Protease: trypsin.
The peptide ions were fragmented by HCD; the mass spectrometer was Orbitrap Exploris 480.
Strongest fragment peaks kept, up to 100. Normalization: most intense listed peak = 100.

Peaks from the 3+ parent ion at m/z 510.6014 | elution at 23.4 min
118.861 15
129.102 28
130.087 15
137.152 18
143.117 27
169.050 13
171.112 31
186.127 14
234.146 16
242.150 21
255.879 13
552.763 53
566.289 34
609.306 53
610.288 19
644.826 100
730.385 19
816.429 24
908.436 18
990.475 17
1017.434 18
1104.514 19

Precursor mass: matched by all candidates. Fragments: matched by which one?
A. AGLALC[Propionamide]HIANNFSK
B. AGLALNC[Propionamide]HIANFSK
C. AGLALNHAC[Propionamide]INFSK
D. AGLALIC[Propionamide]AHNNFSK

Answer: B (AGLALNC[Propionamide]HIANFSK). Totals of matched b and y ions: 6 for A, 9 for B, 7 for C and 6 for D.

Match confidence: highly likely
Explained peaks: 129.102 -> y1-H2O, 130.087 -> y1-NH3, 143.117 -> GL-CO internal, 171.112 -> GL internal, 234.146 -> y2, 242.150 -> b3, 552.763 -> y9++, 566.289 -> y5, 609.306 -> y10++, 644.826 -> y11++, 816.429 -> y7, 990.475 -> y8, 1104.514 -> y9